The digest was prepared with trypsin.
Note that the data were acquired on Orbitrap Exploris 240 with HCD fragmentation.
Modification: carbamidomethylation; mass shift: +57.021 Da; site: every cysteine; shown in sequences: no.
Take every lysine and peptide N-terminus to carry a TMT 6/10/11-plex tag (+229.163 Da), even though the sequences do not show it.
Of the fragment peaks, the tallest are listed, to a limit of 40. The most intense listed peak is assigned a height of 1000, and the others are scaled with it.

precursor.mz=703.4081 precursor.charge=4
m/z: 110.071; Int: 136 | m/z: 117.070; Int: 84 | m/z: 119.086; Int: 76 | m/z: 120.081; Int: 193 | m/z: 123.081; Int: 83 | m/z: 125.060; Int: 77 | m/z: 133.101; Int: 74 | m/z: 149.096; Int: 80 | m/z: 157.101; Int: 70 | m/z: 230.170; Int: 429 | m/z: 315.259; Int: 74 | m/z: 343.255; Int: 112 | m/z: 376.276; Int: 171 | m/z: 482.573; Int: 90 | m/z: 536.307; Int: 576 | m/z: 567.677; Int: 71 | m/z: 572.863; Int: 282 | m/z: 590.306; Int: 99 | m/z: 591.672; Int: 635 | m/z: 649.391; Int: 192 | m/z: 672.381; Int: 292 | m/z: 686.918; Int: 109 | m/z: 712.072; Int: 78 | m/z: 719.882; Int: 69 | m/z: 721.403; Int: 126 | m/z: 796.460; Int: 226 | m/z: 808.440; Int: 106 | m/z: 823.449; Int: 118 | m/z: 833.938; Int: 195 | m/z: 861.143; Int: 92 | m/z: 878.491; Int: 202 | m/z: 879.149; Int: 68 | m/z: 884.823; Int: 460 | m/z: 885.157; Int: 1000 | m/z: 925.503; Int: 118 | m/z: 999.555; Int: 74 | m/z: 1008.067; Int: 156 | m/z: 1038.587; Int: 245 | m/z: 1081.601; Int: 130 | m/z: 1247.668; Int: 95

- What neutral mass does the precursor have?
  It is 2809.603 Da, since (m/z − 1.00728) × 4 gives that value.

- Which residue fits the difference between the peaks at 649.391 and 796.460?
  The observed gap, 147.069, agrees with the residue mass of phenylalanine (F), 147.068.

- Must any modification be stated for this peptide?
  No reportable modification.

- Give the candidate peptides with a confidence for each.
  IMVVKDVEREDIEFICK
How sure: almost certain, 99%

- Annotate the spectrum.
  120.081: Imm-F | 230.170: cleaved tag | 315.259: a1 | 343.255: b1 | 376.276: y1 | 536.307: y2 | 572.863: b6 2+ | 591.672: b11 3+ | 649.391: y3 | 672.381: b13 3+ | 686.918: b8 2+ | 719.882: y9 2+ | 721.403: b14 3+ | 796.460: y4 | 823.449: y16 3+ | 833.938: y11 2+ | 878.491: b11-NH3 2+ | 925.503: y5 | 999.555: b13-NH3 2+ | 1008.067: b13 2+ | 1038.587: y6 | 1081.601: b14 2+

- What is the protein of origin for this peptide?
  T-complex protein 1 subunit delta (Cct4, P80315), residues 322 to 338.

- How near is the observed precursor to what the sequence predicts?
  theoretical_mz=703.3995; error=+12.2 ppm.